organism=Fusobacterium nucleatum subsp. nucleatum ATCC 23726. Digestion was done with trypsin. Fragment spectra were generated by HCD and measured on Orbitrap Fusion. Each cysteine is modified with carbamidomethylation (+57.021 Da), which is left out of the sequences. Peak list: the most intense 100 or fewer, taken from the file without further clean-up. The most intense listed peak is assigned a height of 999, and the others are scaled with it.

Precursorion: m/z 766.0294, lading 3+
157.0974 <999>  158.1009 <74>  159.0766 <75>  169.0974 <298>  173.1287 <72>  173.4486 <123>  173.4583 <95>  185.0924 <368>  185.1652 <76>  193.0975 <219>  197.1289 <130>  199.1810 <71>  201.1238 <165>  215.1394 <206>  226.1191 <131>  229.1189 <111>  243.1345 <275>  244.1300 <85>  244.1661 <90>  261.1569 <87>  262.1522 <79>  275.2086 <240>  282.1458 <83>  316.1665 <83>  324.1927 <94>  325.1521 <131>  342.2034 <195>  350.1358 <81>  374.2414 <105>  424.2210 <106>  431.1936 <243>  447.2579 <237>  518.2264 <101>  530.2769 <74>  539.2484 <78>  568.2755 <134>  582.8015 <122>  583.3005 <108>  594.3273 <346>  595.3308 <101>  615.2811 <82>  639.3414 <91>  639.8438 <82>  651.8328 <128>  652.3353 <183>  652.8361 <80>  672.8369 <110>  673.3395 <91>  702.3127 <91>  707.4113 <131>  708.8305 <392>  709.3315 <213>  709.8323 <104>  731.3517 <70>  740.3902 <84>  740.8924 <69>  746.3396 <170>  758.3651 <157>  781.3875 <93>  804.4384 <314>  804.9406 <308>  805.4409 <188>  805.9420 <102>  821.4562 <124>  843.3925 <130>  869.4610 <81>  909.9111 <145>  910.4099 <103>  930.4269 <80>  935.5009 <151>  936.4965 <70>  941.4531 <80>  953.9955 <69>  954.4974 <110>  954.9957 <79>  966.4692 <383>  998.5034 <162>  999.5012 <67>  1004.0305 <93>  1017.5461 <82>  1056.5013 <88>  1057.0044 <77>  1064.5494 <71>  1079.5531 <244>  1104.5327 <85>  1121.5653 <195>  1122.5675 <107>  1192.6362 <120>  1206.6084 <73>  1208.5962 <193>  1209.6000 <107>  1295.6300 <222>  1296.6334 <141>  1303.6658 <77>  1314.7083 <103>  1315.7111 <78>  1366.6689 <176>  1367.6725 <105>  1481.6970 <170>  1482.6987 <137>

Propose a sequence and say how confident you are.
1) SPPAFDSLDASSGENNLFGDKK (99%)

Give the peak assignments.
  275.2086 y2+
  447.2579 y4+
  594.3273 y5+
  707.4113 y6+
  821.4562 y7+
  935.5009 y8+
  1064.5494 y9+
  1121.5653 y10+
  1208.5962 y11+
  1295.6300 y12+
  1366.6689 y13+
  1481.6970 y14+
  1056.5013 y20++
  185.0924 b2+
  282.1458 b3+
  615.2811 b6+
  702.3127 b7+
  930.4269 b9+
  1104.5327 y10-NH3+
  157.0974 a2+
  316.1665 int. PAF
  350.1358 int. FDS
  431.1936 int. PAFD
  518.2264 int. PAFDS
  158.1009 a2+ isotope
  595.3308 y5+ isotope
  936.4965 y8+ isotope
  1057.0044 y20++ isotope
  1122.5675 y10+ isotope
  1209.6000 y11+ isotope
  1296.6334 y12+ isotope
  1367.6725 y13+ isotope
  1482.6987 y14+ isotope